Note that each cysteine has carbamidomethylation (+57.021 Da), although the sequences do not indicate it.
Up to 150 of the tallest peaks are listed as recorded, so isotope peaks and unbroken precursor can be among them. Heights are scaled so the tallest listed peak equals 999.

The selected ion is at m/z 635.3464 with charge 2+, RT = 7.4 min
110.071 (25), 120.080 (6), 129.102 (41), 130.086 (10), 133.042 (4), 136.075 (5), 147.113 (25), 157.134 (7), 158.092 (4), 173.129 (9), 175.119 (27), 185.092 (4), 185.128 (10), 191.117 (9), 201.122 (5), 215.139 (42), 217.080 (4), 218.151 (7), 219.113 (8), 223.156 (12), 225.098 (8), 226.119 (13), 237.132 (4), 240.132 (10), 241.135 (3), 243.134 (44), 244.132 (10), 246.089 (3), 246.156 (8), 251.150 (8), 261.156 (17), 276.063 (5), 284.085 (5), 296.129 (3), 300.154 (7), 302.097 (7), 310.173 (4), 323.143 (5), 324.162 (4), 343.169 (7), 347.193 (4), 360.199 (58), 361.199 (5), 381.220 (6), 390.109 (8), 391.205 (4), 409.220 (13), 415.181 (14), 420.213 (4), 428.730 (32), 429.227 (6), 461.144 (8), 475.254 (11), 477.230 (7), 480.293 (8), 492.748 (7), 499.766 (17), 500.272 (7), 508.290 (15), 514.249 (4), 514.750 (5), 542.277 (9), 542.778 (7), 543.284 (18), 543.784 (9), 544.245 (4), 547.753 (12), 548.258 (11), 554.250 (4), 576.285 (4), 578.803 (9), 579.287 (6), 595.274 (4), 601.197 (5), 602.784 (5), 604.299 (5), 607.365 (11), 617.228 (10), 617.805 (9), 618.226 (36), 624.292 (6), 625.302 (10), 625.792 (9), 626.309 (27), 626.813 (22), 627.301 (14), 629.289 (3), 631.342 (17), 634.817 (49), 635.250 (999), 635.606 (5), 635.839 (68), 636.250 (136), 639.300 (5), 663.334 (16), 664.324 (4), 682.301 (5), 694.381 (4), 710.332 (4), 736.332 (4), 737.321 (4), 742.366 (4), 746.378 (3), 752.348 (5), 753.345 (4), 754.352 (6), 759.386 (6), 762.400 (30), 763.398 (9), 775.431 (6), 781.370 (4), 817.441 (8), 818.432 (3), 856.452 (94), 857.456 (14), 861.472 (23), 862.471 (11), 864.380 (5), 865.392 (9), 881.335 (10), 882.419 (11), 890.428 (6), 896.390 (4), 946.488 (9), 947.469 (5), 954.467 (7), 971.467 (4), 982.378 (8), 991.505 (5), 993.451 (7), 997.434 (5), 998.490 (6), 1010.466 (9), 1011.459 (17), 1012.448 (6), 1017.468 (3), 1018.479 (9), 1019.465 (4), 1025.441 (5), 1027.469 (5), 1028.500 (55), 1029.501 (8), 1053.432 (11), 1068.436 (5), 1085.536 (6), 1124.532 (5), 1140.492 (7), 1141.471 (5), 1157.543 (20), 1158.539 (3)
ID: LASHVVSVSENK
Certainty: almost certain
Mods: none | Calculated mass: 1268.6725 Da | Error: +4.6 ppm | Explained intensity: 13% | Bond coverage: 10 of 11 | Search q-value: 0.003 | Order taken from the database: S9-E10
Interpreted peaks: immonium H = 110.07, y1-H2O = 129.10, y1-NH3 = 130.09, y1 = 147.11, a2 = 157.13, b2 = 185.13, y2-NH3 = 244.13, y2 = 261.16, b4-H2O = 391.21, b4 = 409.22, y4 = 477.23, a5 = 480.29, y9++ = 499.77, y9++ isotope = 500.27, b5 = 508.29, y10++ = 543.28, y10++ isotope = 543.78, y11++ = 578.80, b6 = 607.37, y6 = 663.33, b7 = 694.38, y7 = 762.40, y7 isotope = 763.40, y8 = 861.47, y8 isotope = 862.47

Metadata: The sample was sourced from Scophthalmus maximus. Conditions of this sample: material: liver lipid droplets; time: 48 hours post-injection; treatment: PBS injection (control). The sample was digested using trypsin. Instrument: Q Exactive HF; fragmentation: HCD.